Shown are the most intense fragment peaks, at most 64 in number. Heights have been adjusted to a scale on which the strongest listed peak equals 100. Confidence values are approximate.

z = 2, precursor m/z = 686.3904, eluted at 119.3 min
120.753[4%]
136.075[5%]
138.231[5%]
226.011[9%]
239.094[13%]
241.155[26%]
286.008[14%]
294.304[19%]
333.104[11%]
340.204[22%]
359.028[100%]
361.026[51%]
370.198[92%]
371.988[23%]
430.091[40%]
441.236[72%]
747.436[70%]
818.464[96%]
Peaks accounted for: b2 = 241.155 | b3 = 370.198 | b4 = 441.236 | y8 = 818.464
Candidates, best first: {"[Formyl]-LVEAIATEVGLTK": 0.40, "another sequence or form": 0.60}

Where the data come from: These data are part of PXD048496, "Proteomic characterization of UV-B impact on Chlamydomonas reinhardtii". Sample origin: Chlamydomonas reinhardtii. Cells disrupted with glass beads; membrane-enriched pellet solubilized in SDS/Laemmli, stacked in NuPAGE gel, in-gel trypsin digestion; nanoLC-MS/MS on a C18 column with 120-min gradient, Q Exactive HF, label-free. Sample details: material: cells, membrane-enriched pellet; treatment: control (UV-B blocked); time: 16 h; medium: High Salt Medium. Digestion was done with trypsin. The mass spectrometer was Q Exactive HF.